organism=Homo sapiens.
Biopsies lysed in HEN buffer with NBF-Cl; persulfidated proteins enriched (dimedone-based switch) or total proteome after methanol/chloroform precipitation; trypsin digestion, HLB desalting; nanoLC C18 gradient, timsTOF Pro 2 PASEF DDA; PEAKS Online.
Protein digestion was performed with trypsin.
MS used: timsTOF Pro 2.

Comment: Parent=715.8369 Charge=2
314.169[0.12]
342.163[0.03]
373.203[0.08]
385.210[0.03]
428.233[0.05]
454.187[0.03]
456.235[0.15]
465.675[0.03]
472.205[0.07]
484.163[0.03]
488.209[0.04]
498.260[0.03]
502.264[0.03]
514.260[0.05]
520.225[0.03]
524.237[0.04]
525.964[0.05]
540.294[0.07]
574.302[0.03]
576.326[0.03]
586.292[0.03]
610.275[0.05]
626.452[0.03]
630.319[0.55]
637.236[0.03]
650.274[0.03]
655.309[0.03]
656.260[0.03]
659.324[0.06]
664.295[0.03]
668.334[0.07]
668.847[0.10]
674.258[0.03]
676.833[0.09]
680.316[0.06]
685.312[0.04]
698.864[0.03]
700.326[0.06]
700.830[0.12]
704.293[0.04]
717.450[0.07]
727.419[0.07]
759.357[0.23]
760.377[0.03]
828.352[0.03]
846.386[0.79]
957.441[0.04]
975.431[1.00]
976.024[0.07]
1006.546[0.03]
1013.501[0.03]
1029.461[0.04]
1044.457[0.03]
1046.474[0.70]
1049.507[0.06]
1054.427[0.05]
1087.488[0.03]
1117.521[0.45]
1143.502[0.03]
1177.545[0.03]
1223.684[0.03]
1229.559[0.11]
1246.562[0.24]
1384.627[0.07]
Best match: ALEAAESEGAETPR
Confidence: 0.99
Not ruled out: nothing close
Elemental formula: C58H95N17O25; Calculated mass: 1429.6685 Da; Precursor mass error: -6.5 ppm; Matched intensity: 63%; Protein: V-set and immunoglobulin domain-containing protein 10-like (VSIG10L, Q86VR7); Position in protein: 342-355; Measured neutral mass: 1429.659 Da; Order not shown by the fragments: G9-A10, E11-R14
Matched peaks: 975.43: y9+; 846.39: y8+; 1046.47: y10+; 630.32: y6+; 1117.52: y11+; 1246.56: y12+; 759.36: y7+; 314.17: b3+; 680.32: y13++; 957.44: y9-H2O+; 1029.46: y10-NH3+; 385.21: b4+; 502.26: y4+